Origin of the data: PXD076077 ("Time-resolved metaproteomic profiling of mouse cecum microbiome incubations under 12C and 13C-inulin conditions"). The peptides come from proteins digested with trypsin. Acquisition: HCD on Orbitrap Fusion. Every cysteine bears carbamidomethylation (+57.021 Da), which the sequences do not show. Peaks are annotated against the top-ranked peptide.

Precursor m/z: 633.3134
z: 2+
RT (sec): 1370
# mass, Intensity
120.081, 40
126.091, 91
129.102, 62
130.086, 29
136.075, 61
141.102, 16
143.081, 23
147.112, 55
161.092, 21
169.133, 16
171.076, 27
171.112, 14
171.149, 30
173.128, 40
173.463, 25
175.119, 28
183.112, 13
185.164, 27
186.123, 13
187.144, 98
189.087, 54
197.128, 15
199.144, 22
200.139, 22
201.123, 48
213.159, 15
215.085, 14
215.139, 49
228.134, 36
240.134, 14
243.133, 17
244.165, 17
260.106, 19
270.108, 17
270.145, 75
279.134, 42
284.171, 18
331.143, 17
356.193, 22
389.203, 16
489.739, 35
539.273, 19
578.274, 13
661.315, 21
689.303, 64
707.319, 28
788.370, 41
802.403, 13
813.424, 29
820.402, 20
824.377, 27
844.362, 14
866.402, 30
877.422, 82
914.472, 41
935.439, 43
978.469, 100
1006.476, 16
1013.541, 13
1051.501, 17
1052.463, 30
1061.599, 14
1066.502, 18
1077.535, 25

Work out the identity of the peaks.
147.112 [y1], 284.171 [y2], 578.274 [y4], 707.319 [y5], 820.402 [y6], 877.422 [y7], 978.469 [y8], 489.739 [y8++], 1077.535 [y9], 539.273 [y9++], 189.087 [b2], 389.203 [b4], 129.102 [y1-H2O], 130.086 [y1-NH3], 689.303 [y5-H2O], 813.424 [y7-CH4SO], 914.472 [y8-CH4SO], 1013.541 [y9-CH4SO], 171.076 [b2-H2O], 270.145 [b3-H2O], 161.092 [a2], 120.081 [F immonium]

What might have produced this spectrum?
STVTGLEM[Oxidation]FHK - 0.99

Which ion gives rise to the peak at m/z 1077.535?
Peak at m/z 1077.535, assigned y9: the last 9 residues (VTGLEMFHK), charge 1+.

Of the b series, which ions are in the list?
b2 and b4.

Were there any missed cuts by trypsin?
No.